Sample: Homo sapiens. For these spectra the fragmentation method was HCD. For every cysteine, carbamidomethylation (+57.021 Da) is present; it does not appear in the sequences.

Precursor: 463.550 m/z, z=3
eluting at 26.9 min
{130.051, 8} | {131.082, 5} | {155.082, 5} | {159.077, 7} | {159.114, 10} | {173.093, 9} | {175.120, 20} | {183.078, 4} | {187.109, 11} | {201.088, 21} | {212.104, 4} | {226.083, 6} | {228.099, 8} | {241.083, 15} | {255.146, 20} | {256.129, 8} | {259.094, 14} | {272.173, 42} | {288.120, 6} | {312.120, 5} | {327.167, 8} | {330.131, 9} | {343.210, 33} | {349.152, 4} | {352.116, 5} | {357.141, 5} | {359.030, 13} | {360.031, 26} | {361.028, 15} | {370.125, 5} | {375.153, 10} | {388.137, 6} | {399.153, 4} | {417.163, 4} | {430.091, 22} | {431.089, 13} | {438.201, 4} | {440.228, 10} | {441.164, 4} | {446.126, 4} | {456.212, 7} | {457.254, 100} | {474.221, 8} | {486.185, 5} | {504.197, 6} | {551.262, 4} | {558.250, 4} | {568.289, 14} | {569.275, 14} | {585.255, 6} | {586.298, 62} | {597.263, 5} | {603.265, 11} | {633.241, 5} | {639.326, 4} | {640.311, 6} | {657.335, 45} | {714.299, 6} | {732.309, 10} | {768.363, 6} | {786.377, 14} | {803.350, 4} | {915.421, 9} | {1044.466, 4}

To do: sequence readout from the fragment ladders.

The precursor m/z of 463.550 at charge 3+ translates to a neutral mass of 1387.628 Da.

The y-ion series, read from the C-terminus, with a start of 19.018 (water plus a proton):
y1 175.120: +156.102 = R
y2 272.173: +97.053 = P
y3 343.210: +71.037 = A
y4 457.254: +114.044 = N
y5 586.298: +129.044 = E
y6 657.335: +71.037 = A
y7 786.377: +129.042 = E
y8 915.421: +129.044 = E
y9 1044.466: +129.045 = E
From the last y ion to the intact peptide (MH+): 344.17 = a gap of unknown composition

Starting from a proton (1.007), the b series reads from the N-terminus:
b2 187.109: +186.102 = a gap (could be S + V, in either order)
b ion 474.221: +287.112 = a gap (could be T + W, in either order)
b ion 603.265: +129.044 = E
b ion 732.309: +129.044 = E
b ion 803.350: +71.041 = A

b 187.109 plus y 1044.466 differs from the neutral mass plus two protons by 158.07 = a gap (could be A + S, or G + T, in either order)

That gives <gap 186.102><gap 158.07>EEEAENAPR; these steps do not settle the rest.

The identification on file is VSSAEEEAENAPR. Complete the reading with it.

186.102: VS, 186.100 by calculation
158.07: SA, 158.069 by calculation
Total: 1387.622 Da calculated, 1387.628 Da from the precursor.

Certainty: 99%
Peak labels: 457.254 is y4 | 586.298 is y5 | 657.335 is y6 | 272.173 is y2 | 343.210 is y3 | 201.088 is internal AE | 255.146 is y2-NH3 | 175.120 is y1 | 241.083 is internal EE-H2O | 786.377 is y7 | 568.289 is y5-H2O | 259.094 is internal EE | 569.275 is y5-NH3 | 187.109 is b2 | 603.265 is b6 | 375.153 is internal SSAE | 732.309 is b7 | 440.228 is y4-NH3 | 159.114 is a2 | 915.421 is y8 | 173.093 is internal AE-CO | 330.131 is internal AEE | 474.221 is b5 | 327.167 is b4-H2O | 256.129 is b3-H2O | 159.077 is internal SA | 456.212 is b5-H2O | 585.255 is b6-H2O | 288.120 is internal SAE | 640.311 is y6-NH3 | 388.137 is internal EEE | 768.363 is y7-H2O | 714.299 is b7-H2O | 131.082 is internal SA-CO | 370.125 is internal EEE-H2O | 312.120 is internal AEE-H2O | 639.326 is y6-H2O | 183.078 is internal AE-H2O | 1044.466 is y9 | 417.163 is internal SAEE | 558.250 is y10²⁺ | 803.350 is b8